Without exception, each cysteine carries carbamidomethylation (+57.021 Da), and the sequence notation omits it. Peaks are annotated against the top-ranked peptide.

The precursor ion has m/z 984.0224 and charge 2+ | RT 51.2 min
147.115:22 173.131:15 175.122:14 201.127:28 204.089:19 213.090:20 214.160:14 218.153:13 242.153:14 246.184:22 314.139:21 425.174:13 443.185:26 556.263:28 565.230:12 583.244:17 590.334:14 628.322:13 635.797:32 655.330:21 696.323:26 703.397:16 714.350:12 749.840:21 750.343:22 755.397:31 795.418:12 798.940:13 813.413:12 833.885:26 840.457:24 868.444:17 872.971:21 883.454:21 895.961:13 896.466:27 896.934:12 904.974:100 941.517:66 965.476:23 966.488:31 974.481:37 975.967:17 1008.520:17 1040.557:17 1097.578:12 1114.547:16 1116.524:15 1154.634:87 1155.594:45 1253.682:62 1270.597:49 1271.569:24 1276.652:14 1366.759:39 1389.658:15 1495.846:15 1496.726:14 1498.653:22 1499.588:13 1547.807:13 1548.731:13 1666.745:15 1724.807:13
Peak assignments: 147.115 (y1), 246.184 (y2), 703.397 (y6), 840.457 (y7), 941.517 (y8), 1040.557 (y9), 1154.634 (y10), 1253.682 (y11), 1366.759 (y12), 798.940 (y14²⁺), 904.974 (y16²⁺), 813.413 (b8), 895.961 (y16-H2O²⁺), 896.466 (y16-NH3²⁺), 583.244 (b6-H2O), 696.323 (b7-H2O), 314.139 (PDT internal), 556.263 (PDTEL internal), 655.330 (PDTELV internal)
Putative peptide: SAPDTELVNVTHLNTEVK (prob. 0.99)
Modifications: none | Calculated mass: 1966.0007 Da | Mass error: +15.0 ppm | Explained intensity: 42% | Bonds covered: 11 of 17 | Observed mass: 1966.030 Da

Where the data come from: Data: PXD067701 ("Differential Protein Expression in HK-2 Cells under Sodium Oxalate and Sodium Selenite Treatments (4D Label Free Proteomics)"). Taxonomy: Homo sapiens. The sample: strain: HK-2; material: cells; treatment: sodium oxalate. Digestion enzyme: trypsin. The instrument was Q Exactive, and the fragmentation method was HCD.